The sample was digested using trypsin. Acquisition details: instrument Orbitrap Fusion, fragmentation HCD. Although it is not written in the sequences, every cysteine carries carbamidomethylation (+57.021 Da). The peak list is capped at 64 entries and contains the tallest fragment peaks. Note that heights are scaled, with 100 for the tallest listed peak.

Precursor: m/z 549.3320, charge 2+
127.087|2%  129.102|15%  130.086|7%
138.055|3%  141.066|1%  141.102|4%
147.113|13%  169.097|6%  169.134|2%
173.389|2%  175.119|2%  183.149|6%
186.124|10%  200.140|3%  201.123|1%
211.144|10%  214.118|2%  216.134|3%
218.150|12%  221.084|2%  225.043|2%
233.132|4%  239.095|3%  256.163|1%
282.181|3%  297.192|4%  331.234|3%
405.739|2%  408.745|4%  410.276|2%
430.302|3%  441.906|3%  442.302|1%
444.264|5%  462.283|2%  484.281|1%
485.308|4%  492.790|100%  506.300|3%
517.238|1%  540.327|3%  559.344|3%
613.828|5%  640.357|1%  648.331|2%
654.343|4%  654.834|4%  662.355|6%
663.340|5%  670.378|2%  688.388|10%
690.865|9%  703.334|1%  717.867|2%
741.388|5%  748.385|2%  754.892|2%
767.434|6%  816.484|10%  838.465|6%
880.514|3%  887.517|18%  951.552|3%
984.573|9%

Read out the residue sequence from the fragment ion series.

The precursor at m/z 549.3320, charge 2+, has a neutral mass of 1096.649 Da.

The y series is read from the C-terminus and starts from water plus a proton (19.018):
y1 147.113: +128.095 = K
y2 218.150: +71.037 = A
y3 331.234: +113.084 = L/I
y4 430.302: +99.068 = V
y5 559.344: +129.042 = E
y6 688.388: +129.044 = E
y7 816.484: +128.096 = K
y8 887.517: +71.033 = A
y9 984.573: +97.056 = P
Final y -> MH+: 113.08 = L/I

b-ion series, N-terminus onward, starting at 1.007 (a proton):
b2 211.144: +210.137 = possibly L/I + P (order not shown)
b3 282.181: +71.037 = A
b4 410.276: +128.095 = K
b 767.434: +357.158 = a stretch of undetermined residues
b 880.514: +113.080 = L/I
b 951.552: +71.038 = A
What is left from the last b ion to MH+ less water: 128.09 = K

Spectrum assigned to LPAKEEVLAK (calc. 1096.649 Da). Telling L from I takes more than these masses.

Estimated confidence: 99%
Identified fragments: 492.790 is y9++, 887.517 is y8, 129.102 is y1-H2O, 147.113 is y1, 218.150 is y2, 688.388 is y6, 211.144 is b2, 816.484 is y7, 984.573 is y9, 130.086 is y1-NH3, 767.434 is b7, 183.149 is a2, 169.097 is int PA, 444.264 is y8++, 141.102 is int PA-CO, 654.343 is int PAKEEV, 297.192 is int PAK, 408.745 is y7++, 880.514 is b8, 951.552 is b9, 559.344 is y5, 430.302 is y4, 200.140 is y2-H2O, 540.327 is parent-H2O++, 331.234 is y3, 282.181 is b3, 670.378 is y6-H2O, 410.276 is b4, 484.281 is y9-NH3++, 201.123 is y2-NH3